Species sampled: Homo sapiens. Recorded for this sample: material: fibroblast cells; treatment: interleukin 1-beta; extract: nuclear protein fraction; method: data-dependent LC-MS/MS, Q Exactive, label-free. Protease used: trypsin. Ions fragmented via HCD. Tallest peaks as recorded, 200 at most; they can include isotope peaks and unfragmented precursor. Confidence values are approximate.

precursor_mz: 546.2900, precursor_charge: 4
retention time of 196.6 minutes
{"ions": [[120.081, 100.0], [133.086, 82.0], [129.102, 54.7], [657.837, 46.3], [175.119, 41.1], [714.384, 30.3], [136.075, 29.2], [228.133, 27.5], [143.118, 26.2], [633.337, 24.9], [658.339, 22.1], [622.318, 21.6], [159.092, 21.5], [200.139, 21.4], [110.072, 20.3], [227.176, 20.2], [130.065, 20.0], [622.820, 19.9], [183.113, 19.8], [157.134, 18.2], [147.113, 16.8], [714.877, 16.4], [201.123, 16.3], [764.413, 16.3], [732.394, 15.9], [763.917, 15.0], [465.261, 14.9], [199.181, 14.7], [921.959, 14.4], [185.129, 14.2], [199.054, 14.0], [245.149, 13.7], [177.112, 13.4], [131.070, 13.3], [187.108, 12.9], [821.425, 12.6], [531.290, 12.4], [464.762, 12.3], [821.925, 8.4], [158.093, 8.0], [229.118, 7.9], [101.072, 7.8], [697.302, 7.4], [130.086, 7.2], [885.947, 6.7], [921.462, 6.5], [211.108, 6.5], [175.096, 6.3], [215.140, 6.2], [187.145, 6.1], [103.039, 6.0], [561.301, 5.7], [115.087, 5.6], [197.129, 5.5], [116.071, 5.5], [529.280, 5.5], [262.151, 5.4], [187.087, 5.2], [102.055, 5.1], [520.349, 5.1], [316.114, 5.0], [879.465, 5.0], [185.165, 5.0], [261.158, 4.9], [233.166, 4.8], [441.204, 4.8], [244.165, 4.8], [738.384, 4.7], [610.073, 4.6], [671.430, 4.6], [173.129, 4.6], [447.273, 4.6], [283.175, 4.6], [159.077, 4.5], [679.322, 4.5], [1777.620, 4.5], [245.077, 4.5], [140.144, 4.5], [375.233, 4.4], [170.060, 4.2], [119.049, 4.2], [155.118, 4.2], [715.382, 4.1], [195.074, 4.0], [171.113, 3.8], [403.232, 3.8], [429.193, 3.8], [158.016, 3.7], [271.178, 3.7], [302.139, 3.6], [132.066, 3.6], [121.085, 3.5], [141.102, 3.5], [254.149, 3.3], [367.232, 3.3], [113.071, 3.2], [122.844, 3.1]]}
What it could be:
- INLAEDVLAWEHERFAIR | 99%
Modifications: none; Error: -1.0 ppm; Share of listed intensity explained: 40%; Cleavages seen: 11 of 17; Protein: BOS complex subunit NCLN (NCLN, Q969V3); Protein positions: 361-378; Species: Homo sapiens
Assignments: 102.055 = Imm-E, 110.072 = Imm-H, 120.081 = Imm-F, 121.085 = Imm-F isotope, 158.093 = y1-NH3, 159.092 = Imm-W, 175.119 = y1, 200.139 = a2, 211.108 = b2-NH3, 228.133 = b2, 271.178 = y2-NH3, 316.114 = int. AED, 464.762 = y7 2+, 529.280 = y8 2+, 622.318 = y9 2+, 622.820 = y9 2+ isotope, 657.837 = y10 2+, 658.339 = y10 2+ isotope, 714.384 = y11 2+, 763.917 = y12 2+, 764.413 = y12 2+ isotope, 821.425 = y13 2+, 821.925 = y13 2+ isotope, 885.947 = y14 2+, 921.462 = y15 2+